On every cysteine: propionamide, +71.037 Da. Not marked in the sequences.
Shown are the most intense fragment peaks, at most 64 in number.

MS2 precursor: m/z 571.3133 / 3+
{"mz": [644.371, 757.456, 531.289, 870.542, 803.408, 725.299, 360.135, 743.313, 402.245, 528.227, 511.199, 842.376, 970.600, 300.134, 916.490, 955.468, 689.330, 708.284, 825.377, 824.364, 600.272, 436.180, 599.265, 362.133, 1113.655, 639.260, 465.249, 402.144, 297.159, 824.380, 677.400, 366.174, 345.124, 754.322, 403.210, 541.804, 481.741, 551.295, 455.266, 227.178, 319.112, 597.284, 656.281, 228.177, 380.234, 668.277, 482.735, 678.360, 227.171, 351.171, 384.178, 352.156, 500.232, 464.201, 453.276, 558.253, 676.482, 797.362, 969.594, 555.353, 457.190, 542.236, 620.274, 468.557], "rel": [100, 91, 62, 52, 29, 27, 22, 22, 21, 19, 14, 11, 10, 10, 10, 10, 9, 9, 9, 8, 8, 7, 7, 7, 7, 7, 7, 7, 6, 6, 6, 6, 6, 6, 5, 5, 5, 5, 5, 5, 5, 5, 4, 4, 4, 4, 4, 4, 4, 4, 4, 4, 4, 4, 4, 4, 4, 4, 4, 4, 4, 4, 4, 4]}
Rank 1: CANPAAGSVILLENLR - 99%
Mods: only the fixed ones | Precursor mass error: +5.5 ppm | Cleavages seen: 11 of 15 | Protein's organism: Homo sapiens | Specificity: one end was not made by the enzyme
Identified fragments:
360.14	b3+
402.25	y3+
457.19	b4+
500.23	a5+
511.20	b5-NH3+
528.23	b5+
531.29	y4+
599.27	b6+
639.26	b7-NH3+
644.37	y5+
656.28	b7+
725.30	b8-H2O+
743.31	b8+
757.46	y6+
824.38	b9-H2O+
842.38	b9+
870.54	y7+
955.47	b10+
1113.66	y10+

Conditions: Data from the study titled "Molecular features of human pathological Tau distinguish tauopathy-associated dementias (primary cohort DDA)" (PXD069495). Source species: Homo sapiens. Protease for the digest: trypsin. Which instrument? timsTOF Pro.